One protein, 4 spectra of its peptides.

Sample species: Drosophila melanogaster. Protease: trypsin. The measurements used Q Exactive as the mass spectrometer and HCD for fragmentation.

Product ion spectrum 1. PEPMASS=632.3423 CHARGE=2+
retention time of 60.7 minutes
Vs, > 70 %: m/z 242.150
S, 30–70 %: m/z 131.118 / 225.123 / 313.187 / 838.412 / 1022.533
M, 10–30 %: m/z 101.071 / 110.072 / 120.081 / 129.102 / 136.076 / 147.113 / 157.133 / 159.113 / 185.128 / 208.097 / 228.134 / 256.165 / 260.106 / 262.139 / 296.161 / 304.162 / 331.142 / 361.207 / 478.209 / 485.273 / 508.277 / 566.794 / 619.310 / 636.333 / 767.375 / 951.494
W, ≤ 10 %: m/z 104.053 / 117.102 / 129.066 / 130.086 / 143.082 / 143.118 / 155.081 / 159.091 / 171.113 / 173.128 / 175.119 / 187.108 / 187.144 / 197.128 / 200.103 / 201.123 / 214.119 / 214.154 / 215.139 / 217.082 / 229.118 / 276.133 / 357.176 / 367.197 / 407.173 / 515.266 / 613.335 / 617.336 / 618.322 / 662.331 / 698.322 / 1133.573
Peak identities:
101.071: imm Q
104.053: imm M
120.081: imm F
129.102: y1-H2O
130.086: y1-NH3
147.113: y1
157.133: internal AL-CO
185.128: internal AL
200.103: internal QA
214.154: a2
225.123: b2-NH3
242.150: b2
256.165: internal ALA
260.106: internal MQ
262.139: y2
276.133: internal QF
296.161: b3-NH3
313.187: b3
331.142: internal AMQ
361.207: y3
407.173: internal MQF
478.209: internal AMQF
508.277: y4
566.794: y10-H2O^2+
618.322: y5-H2O
619.310: y5-NH3
636.333: y5
767.375: y6
838.412: y7
951.494: y8
1022.533: y9
1133.573: y10-NH3
Proposed peptide: LQALAMQFVDK
ID confidence: 0.99

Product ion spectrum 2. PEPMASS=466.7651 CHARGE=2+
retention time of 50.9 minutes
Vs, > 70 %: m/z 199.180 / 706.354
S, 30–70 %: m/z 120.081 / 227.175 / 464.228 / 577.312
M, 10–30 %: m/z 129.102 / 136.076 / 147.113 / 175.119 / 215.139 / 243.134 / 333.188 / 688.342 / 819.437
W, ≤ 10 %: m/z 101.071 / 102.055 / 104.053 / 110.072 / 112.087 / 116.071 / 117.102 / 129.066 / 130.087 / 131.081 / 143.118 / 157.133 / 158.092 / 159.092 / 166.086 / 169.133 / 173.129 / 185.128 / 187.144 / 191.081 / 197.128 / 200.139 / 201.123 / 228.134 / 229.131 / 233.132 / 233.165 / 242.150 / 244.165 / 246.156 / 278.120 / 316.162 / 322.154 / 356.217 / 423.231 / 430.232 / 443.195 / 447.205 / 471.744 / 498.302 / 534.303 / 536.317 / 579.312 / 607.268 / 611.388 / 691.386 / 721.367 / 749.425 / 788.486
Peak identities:
102.055: imm E
104.053: imm M
112.087: imm R-NH3
158.092: y1-NH3
175.119: y1
199.180: a2
215.139: internal LE-CO
227.175: b2
229.131: y2-NH3
243.134: internal LE
246.156: y2
316.162: y3-NH3
333.188: y3
356.217: b3
447.205: y4-NH3
464.228: y4
577.312: y5
688.342: y6-H2O
706.354: y6
819.437: y7
Proposed peptide: LLEIMSAR
ID confidence: 0.99

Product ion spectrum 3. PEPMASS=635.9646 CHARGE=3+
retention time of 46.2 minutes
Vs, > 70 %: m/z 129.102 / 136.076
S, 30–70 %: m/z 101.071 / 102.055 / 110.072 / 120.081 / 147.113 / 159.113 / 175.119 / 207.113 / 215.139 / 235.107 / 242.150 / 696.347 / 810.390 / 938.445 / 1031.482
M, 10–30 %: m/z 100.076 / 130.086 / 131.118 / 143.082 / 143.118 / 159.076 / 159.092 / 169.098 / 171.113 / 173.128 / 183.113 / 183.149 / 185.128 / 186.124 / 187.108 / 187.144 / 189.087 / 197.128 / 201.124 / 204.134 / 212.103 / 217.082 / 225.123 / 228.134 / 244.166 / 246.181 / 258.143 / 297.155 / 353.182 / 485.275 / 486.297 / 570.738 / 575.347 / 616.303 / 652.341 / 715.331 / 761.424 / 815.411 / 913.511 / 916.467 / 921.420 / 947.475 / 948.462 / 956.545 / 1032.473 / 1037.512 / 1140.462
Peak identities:
102.055: imm E
129.102: y1-H2O
130.086: y1-NH3
147.113: y1
159.092: imm W
173.128: y3^2+
215.139: y4-NH3^2+
246.181: y2
485.275: b4
575.347: y5
715.331: b6
761.424: y6
947.475: y8
Proposed peptide: KRAEDDEDGEWETVVK
ID confidence: 0.99

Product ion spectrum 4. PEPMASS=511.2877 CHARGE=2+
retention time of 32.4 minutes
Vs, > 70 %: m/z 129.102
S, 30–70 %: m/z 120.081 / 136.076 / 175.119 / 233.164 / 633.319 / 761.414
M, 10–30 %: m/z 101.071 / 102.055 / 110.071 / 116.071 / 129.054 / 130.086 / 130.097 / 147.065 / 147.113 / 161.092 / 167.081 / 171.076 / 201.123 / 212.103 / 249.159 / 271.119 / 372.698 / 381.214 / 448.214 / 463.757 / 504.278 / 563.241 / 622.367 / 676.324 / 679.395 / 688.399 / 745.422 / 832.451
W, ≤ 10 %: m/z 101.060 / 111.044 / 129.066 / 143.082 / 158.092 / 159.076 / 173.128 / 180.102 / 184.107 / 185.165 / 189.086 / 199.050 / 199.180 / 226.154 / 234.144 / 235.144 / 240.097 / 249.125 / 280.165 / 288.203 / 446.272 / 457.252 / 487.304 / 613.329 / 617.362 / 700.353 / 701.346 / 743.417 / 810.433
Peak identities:
102.055: imm E
120.081: imm F
158.092: y1-NH3
175.119: y1
233.164: a2
288.203: y2
372.698: y6-NH3^2+
381.214: y6^2+
504.278: y4
633.319: y5
761.414: y6
Proposed peptide: FIKEESLR
ID confidence: 0.99

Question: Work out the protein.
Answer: Eukaryotic translation initiation factor 3 subunit C (eIF3c, A1ZAX1).

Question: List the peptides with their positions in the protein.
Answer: KRAEDDEDGEWETVVK (272-287), LLEIMSAR (312-319), FIKEESLR (748-755), LQALAMQFVDK (818-828).

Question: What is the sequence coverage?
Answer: 5% coverage, from 43 of 910 residues.